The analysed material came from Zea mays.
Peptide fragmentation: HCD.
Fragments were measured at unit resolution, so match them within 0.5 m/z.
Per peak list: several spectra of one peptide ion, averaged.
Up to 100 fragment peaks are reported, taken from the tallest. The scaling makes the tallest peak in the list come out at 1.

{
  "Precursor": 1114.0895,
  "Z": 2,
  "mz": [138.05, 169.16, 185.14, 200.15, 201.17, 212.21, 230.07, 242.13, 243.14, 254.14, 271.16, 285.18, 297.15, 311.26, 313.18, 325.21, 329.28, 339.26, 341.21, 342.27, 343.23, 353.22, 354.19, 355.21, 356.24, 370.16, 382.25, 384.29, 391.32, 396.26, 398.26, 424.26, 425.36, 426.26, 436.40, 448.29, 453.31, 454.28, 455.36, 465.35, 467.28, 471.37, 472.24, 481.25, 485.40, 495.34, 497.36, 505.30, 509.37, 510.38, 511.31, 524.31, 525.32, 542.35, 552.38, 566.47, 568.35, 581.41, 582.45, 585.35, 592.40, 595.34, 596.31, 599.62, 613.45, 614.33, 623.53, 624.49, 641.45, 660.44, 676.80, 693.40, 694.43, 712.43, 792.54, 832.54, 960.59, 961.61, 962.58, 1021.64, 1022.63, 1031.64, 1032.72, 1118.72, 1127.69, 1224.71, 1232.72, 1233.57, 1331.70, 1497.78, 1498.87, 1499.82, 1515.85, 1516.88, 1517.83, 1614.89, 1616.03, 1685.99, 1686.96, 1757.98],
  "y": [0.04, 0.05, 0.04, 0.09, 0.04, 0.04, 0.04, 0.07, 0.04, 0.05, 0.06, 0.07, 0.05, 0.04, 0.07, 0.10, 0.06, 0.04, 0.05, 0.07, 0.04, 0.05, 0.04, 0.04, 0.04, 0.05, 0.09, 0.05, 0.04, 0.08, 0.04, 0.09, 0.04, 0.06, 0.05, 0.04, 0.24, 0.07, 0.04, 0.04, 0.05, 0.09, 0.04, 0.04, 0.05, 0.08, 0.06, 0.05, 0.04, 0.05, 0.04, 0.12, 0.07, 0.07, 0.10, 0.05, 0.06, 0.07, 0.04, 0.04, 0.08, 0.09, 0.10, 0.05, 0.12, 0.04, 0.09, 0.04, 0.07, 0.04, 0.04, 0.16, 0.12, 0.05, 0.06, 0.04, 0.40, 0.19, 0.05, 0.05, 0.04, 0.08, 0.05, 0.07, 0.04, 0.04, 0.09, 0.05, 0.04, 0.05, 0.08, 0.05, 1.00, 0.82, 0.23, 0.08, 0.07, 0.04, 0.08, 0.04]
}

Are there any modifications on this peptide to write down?
None to report.

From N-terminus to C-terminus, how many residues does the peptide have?
Residues: 24.

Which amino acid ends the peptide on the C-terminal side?
Residue: lysine (K).

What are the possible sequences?
AASIQAAVPSVNSAPAVTSGGPFK
Probability: 0.99

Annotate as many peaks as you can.
391.32 = y3 +PFK, 448.29 = y4 +G, 505.30 = y5 +G, 592.40 = y6 +S, 693.40 = y7 +T, 960.59 = y10 +PAV, 1031.64 = y11 +A, 1118.72 = y12 +S, 1232.72 = y13 +N, 1331.70 = y14 +V, 1515.85 = y16 +PS, 1614.89 = y17 +V, 1685.99 = y18 +A, 230.07 = b3 +AAS, 343.23 = b4 +I, 471.37 = b5 +Q, 542.35 = b6 +A, 613.45 = b7 +A, 712.43 = b8 +V, 1497.78 = y16-H2O, 1498.87 = y16-NH3, 212.21 = b3-H2O, 325.21 = b4-H2O, 453.31 = b5-H2O, 524.31 = b6-H2O, 595.34 = b7-H2O, 596.31 = b7-NH3, 585.35 = a7, 614.33 = b7 isotope, 961.61 = y10 isotope, 1032.72 = y11 isotope, 1233.57 = y13 isotope, 1499.82 = y16-NH3 isotope, 1516.88 = y16 isotope, 1616.03 = y17 isotope